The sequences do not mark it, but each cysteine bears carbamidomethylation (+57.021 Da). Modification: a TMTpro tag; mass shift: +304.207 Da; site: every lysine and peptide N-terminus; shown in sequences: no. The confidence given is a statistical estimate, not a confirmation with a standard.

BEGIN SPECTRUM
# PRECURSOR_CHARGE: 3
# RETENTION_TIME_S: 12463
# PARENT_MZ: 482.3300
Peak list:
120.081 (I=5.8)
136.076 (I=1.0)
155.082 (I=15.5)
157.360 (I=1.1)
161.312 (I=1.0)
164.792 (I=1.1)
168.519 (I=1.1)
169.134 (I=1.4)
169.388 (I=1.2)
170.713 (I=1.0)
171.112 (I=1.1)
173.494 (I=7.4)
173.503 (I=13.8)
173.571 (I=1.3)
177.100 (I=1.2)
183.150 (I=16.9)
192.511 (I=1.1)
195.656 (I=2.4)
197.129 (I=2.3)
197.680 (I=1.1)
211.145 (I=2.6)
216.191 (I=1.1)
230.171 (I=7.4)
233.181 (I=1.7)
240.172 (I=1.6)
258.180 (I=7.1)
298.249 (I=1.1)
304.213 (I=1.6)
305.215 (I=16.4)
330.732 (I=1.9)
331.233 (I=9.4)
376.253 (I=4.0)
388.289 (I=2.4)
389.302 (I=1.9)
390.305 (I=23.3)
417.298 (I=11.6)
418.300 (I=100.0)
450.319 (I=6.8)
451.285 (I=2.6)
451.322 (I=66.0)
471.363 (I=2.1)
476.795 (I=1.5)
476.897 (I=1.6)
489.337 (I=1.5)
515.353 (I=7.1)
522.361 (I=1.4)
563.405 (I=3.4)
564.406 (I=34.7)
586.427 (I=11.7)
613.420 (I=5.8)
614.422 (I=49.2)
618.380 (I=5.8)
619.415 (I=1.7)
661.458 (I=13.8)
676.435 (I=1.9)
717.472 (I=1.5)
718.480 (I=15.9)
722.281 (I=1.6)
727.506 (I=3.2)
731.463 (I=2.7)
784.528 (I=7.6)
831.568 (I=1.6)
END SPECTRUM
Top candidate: IPVIGPLK, confident
Modified residues: only the fixed ones; Chemical formula: C57[13C]14H123N11[15N]4O15; Calculated mass: 1443.9674 Da; Precursor mass error: +0.5 ppm; From protein: Lysosomal phospholipase A and acyltransferase (Pla2g15, Q8VEB4); Location: 248-255; Organism: Mus musculus; Order not fixed by the main ion series: none
Peak annotations: y(1) = 451.322; y(2) = 564.406; y(3) = 661.458; y(3)^2 = 331.233; y(4) = 718.480; y(5) = 831.568; b(1) = 418.300; b(2) = 515.353; b(3) = 614.422; b(4) = 727.506; b(5) = 784.528; a(1) = 390.305; a(3) = 586.427; GP internal = 155.082; PV-CO internal = 169.134; IG internal = 171.112; PL-CO internal = 183.150; PV internal = 197.129; PL internal = 211.145; whole tag = 305.215

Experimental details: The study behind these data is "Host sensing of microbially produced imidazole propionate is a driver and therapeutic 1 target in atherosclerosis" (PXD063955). The sample under study is from Mus musculus. The digesting enzyme was trypsin. The instrument was Orbitrap Fusion, and the fragmentation method was HCD.